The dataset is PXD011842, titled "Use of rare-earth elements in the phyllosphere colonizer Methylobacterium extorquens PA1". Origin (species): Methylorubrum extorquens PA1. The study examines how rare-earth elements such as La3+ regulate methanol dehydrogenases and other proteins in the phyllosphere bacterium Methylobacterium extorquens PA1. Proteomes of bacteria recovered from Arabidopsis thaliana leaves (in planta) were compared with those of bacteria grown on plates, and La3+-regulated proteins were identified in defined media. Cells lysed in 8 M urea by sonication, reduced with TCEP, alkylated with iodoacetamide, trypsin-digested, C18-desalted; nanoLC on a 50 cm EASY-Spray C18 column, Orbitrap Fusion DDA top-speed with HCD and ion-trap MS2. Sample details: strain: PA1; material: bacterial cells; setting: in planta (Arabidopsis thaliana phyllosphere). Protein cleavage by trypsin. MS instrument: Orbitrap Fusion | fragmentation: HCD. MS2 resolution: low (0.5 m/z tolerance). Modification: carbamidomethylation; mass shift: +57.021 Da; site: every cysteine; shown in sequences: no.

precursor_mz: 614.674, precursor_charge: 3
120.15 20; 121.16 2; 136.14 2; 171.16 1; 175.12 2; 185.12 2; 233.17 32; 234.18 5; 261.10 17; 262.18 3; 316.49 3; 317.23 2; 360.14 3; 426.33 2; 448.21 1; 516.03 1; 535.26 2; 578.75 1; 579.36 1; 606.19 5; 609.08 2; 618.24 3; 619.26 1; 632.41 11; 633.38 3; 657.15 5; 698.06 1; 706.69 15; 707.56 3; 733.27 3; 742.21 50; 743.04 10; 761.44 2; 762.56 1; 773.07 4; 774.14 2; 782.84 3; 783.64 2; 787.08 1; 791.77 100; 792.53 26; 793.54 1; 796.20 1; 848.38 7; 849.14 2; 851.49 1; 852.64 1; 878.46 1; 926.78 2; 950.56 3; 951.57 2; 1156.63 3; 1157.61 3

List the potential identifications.
FLVAVRPGLQEPSMAAR (0.99)

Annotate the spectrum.
175.12 = y1+ | 317.23 = y3+ | 632.41 = y6+ | 761.44 = y7+ | 1156.63 = y11+ | 657.15 = y12++ | 706.69 = y13++ | 742.21 = y14++ | 791.77 = y15++ | 261.10 = b2+ | 360.14 = b3+ | 606.19 = b11++ | 233.17 = a2+ | 120.15 = F immonium | 633.38 = y6+ M+1 | 762.56 = y7+ M+1 | 1157.61 = y11+ M+1

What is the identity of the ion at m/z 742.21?
m/z 742.21 represents y14++, namely the last 14 residues (AVRPGLQEPSMAAR), charge 2+.

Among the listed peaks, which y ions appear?
y1, y3, y6, y7, y11, y12, y13, y14 and y15.

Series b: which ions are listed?
b2, b3 and b11.

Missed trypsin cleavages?
Missed cleavages: none.